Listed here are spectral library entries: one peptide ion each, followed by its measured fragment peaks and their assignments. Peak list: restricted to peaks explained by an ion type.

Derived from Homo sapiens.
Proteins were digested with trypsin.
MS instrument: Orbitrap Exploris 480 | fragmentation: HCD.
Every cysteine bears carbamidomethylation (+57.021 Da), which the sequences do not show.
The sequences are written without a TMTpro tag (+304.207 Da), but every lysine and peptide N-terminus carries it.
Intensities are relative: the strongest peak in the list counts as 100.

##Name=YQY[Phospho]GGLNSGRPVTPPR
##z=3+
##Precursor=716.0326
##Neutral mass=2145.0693
# mass/charge	I	label
112.087	18	imm R-17
175.119	66	y1
272.171	31	y2
333.700	22	y6^2
351.214	16	y3-18
352.197	47	y3-17
369.224	88	y3
440.282	18	a1
470.271	23	y4
483.777	16	y9^2
532.285	24	y10-17^2
540.798	42	y10^2
596.336	23	b2
654.362	38	y13^2
666.393	100	y6
683.371	48	precursor-98^3
710.026	77	precursor-18^3
740.848	47	b10^2
831.393	17	y15-17^2
838.908	19	b12^2
880.426	63	b13-18^2
953.408	40	b5
1063.562	23	y10-17
1066.494	31	b6
Reliability: near certain

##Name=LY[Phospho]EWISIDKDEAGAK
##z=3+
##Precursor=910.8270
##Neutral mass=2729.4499
# mass/charge	I	label
390.303	35	a1
418.297	100	b1
451.319	54	y1
579.378	80	y3
650.414	47	y4
661.326	38	b2
663.898	56	y7^2
779.456	88	y5
790.370	58	b3
948.453	33	a4
949.456	38	a4 isotope
976.448	84	b4
1041.025	37	b11^2
1089.531	55	b5
Reliability: near certain

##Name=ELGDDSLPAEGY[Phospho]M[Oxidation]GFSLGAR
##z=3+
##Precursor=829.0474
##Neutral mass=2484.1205
# mass/charge	I	label
120.081	65	imm F
136.075	18	imm Y
175.119	56	y1
216.042	15	imm Y(ph)
298.139	35	int. PAE
303.177	35	y3
434.257	34	b1
547.341	21	b2
707.383	26	y7
719.390	26	b4
726.305	18	y13^2
834.415	91	b5
854.419	24	y8
903.437	46	b6-18
921.448	100	b6
1033.444	15	y9-64
1034.531	89	b7
1090.470	41	y10-64
1154.469	26	y10
1387.603	42	y13-64
Reliability: near certain

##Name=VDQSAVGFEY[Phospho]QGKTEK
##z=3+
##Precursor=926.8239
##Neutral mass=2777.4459
# mass/charge	I	label
305.215	43	intact tag
376.288	25	a1
404.283	59	b1
451.320	58	y1
519.310	100	b2
580.362	23	y2
585.871	28	y5^2
647.368	30	b3
681.410	36	y3
734.401	52	b4
787.428	16	b5-18
805.438	53	b5
894.161	15	precursor-98^3
904.505	67	b6
937.979	35	y10^2
961.528	21	b7
1066.551	18	y13^2
1480.669	16	b10
Reliability: near certain